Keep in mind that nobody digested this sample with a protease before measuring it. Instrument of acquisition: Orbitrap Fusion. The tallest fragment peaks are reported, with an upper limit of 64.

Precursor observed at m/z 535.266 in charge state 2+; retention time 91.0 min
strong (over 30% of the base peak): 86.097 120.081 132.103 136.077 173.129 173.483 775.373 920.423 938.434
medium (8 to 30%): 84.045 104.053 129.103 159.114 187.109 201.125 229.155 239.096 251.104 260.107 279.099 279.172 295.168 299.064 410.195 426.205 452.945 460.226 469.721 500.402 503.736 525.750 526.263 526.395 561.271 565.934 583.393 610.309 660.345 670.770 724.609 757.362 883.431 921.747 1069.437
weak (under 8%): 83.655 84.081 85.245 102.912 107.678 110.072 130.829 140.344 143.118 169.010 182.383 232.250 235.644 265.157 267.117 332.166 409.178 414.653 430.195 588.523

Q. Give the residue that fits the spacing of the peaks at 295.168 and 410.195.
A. It works out to 115.027, which fits aspartate (D) (residue mass 115.027).

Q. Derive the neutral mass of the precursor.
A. Computed: 1068.517 Da. Method: (m/z − 1.00728) × 2.

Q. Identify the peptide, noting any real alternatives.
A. SLMQTVDYL (prob. 99%)

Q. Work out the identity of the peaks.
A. imm L/I (86.10) | imm Y (136.08) | y1 (132.10) | b8 (938.43) | a2 (173.13) | b8-H2O (920.42) | b7 (775.37) | y2 (295.17) | b2 (201.13) | precursor-H2O++ (526.26) | internal DY (279.10) | y5 (610.31) | internal DY-CO (251.10) | b6 (660.35) | y3 (410.20) | internal MQ (260.11) | b7-H2O (757.36) | b5 (561.27) | imm M (104.05) | imm Q-NH3 (84.05) | b4 (460.23) | b3 (332.17)